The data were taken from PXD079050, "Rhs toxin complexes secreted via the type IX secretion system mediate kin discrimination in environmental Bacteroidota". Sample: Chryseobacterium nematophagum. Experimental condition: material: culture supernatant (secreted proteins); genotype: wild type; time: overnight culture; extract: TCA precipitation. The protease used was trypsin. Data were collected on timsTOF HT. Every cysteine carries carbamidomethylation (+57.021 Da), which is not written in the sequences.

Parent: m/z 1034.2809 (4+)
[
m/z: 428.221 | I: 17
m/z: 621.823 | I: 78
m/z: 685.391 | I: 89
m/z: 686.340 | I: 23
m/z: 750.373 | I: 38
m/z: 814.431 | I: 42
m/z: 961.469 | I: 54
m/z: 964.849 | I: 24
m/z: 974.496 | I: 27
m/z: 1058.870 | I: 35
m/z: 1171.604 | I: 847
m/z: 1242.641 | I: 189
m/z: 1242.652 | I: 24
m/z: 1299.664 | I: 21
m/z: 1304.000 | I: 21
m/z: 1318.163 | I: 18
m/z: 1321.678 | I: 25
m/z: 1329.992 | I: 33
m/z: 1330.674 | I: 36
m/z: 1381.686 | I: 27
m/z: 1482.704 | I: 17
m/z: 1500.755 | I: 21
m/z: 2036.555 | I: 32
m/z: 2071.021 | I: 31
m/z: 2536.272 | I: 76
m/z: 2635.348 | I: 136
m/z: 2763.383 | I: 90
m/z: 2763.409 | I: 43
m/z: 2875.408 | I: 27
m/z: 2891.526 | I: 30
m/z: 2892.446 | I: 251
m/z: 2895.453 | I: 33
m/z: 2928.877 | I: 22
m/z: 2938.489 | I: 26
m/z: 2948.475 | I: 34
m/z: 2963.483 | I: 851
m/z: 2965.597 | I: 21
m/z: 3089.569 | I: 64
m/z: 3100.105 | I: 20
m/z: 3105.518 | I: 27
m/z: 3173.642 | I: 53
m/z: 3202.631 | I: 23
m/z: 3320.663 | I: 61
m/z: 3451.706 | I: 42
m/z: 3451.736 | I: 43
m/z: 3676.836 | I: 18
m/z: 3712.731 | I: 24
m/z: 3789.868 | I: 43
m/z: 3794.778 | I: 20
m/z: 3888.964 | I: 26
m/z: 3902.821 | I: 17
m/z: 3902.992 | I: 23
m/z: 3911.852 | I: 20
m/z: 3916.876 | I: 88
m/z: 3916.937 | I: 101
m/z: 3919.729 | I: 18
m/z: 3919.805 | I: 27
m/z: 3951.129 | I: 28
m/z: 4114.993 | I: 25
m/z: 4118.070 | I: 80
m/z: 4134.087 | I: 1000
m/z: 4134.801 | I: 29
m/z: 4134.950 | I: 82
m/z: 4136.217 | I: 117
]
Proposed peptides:
  FSDNENLIIKFPDAEGNIKNYIVQEAPIM[Oxidation]EPELQAK (0.90)
Mods: oxidation on M29; Formula: C185H289N45O60S; Monoisotopic mass: 4133.0667 Da; Intensity explained: 74%; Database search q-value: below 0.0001; Protein match: T9SS C-terminal target domain-containing protein (D1632_16740, A0A3M7L8S5); Residues: 68-103; Measured neutral mass: 4133.094 Da; Stretches of unproven order: F1-F11, P12-I22, P27-I28, P31-Q34
Identified fragments: {"621.82": "y11++", "685.39": "y6+", "686.34": "y12++", "750.37": "y13++", "814.43": "y7+", "961.47": "y8+", "1171.60": "y10+", "1242.64": "y11+", "1318.16": "b23++", "1321.68": "b11+", "1329.99": "b35+++", "1482.70": "y13-NH3+", "2536.27": "b22+", "2635.35": "b23+", "2763.41": "b24+", "2875.41": "b25-NH3+", "2892.45": "b25+", "2963.48": "b26+", "3173.64": "b28+", "3320.66": "b29+", "3888.96": "a34+", "3916.94": "b34+", "4134.09": "parent+"}